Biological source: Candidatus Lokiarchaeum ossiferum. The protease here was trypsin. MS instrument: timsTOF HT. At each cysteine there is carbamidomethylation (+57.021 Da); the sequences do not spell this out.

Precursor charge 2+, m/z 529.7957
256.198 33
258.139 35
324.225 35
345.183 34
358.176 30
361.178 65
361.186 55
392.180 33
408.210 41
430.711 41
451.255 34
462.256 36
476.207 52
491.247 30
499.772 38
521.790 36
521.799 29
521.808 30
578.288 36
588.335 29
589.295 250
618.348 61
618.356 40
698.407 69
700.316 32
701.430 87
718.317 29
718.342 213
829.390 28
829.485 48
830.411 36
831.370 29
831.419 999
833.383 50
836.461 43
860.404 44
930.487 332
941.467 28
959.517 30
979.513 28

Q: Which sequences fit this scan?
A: KVLEIDGER [confident, 99%]

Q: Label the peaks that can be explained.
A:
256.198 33 unknown
258.139 35 unknown
324.225 35 b3-NH3+
345.183 34 unknown
358.176 30 unknown
361.178 65 unknown
361.186 55 y3+
392.180 33 unknown
408.210 41 unknown
430.711 41 unknown
451.255 34 unknown
462.256 36 unknown
476.207 52 y4+
491.247 30 unknown
499.772 38 unknown
521.790 36 unknown
521.799 29 unknown
521.808 30 unknown
578.288 36 unknown
588.335 29 unknown
589.295 250 y5+
618.348 61 unknown
618.356 40 unknown
698.407 69 b6+
700.316 32 y6-H2O+
701.430 87 unknown
718.317 29 unknown
718.342 213 y6+
829.390 28 unknown
829.485 48 unknown
830.411 36 unknown
831.370 29 unknown
831.419 999 y7+
833.383 50 unknown
836.461 43 unknown
860.404 44 unknown
930.487 332 y8+
941.467 28 unknown
959.517 30 unknown
979.513 28 unknown

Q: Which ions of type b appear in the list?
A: b6.

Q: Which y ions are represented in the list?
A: y3, y4, y5, y6, y7 and y8.

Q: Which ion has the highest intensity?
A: The ion observed at m/z 831.419 is y7+. It represents the last 7 residues (LEIDGER), charge 1+.

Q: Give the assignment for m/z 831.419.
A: m/z 831.419 represents y7+, namely the last 7 residues (LEIDGER), charge 1+.